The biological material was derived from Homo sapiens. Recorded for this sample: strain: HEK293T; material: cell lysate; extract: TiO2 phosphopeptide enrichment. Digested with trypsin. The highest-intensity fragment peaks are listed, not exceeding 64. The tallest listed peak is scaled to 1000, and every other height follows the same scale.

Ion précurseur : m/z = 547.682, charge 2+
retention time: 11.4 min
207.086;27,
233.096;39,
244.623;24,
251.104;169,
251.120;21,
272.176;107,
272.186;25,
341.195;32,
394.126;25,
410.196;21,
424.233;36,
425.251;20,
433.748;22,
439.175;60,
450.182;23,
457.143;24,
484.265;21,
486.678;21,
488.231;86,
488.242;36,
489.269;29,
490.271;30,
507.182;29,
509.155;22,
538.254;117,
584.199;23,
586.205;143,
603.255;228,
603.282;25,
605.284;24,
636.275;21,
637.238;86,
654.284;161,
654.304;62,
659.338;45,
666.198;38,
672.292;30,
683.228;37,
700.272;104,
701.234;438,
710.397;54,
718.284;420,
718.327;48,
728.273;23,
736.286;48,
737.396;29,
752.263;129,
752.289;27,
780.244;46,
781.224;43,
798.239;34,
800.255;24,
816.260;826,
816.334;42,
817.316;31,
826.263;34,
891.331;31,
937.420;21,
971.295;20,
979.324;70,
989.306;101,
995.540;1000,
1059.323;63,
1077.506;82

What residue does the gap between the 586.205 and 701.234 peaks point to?
The separation is 115.029, consistent with aspartate (D) at residue mass 115.027.

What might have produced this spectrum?
DYDDM(ox)S(ph)PR
Confidence: 99%
Other candidates: none

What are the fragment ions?
272.176 [y2 +PR], 439.175 [y3 +S(ph)], 586.205 [y4 +M(ox)], 701.234 [y5 +D], 816.260 [y6 +D], 979.324 [y7 +Y], 394.126 [b3 +DYD], 509.155 [b4 +D], 341.195 [y3-98], 488.231 [y4-98], 244.623 [y4-98^2], 603.255 [y5-98], 637.238 [y5-64], 683.228 [y5-18], 718.284 [y6-98], 752.263 [y6-64], 798.239 [y6-18], 251.104 [a2]

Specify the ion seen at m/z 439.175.
The ion at m/z 439.175 is y3, corresponding to the last 3 residues (SPR), charge 1+.